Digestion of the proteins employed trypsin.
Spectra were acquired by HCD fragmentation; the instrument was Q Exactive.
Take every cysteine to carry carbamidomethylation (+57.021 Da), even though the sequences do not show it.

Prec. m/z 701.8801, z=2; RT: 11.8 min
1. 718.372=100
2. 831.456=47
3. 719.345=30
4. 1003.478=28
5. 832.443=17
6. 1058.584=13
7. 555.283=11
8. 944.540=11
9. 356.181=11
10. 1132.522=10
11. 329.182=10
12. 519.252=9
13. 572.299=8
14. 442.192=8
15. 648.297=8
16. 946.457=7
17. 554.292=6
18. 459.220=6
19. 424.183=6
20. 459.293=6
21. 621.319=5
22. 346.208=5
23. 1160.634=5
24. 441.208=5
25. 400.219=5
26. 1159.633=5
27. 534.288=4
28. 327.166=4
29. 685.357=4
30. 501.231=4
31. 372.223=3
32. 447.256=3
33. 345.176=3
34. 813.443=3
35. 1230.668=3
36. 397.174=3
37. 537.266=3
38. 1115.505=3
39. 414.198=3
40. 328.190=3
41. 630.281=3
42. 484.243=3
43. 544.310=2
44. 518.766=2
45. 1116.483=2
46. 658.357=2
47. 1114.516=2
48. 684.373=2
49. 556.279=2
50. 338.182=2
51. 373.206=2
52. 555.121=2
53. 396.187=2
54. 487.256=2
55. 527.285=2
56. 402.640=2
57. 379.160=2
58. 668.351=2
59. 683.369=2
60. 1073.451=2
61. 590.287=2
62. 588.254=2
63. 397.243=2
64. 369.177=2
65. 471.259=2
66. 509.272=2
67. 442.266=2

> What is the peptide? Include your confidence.
  TAATNIIPSSTGAAK [99%]

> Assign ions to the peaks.
- 327.166: b4-H2O
- 329.182: y4-NH3
- 345.176: b4
- 346.208: y4
- 400.219: internal-ATNI
- 441.208: b5-H2O
- 442.192: b5-NH3
- 442.266: internal-TNII
- 447.256: y5
- 459.220: b5
- 501.231: internal-PSSTGA
- 534.288: y6
- 544.310: a6
- 554.292: b6-H2O
- 572.299: b6
- 621.319: y7
- 718.372: y8
- 813.443: y9-H2O
- 831.456: y9
- 944.540: y10
- 1058.584: y11
- 1159.633: y12
- 1160.634: y12 13C
- 1230.668: y13

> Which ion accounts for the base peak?
m/z 718.372 is y8: the last 8 residues (PSSTGAAK), charge 1+.

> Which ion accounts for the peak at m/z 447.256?
The identity of the m/z 447.256 peak is y5: the last 5 residues (TGAAK), charge 1+.

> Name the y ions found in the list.
y4, y5, y6, y7, y8, y9, y10, y11, y12 and y13.

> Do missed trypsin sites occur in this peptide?
No.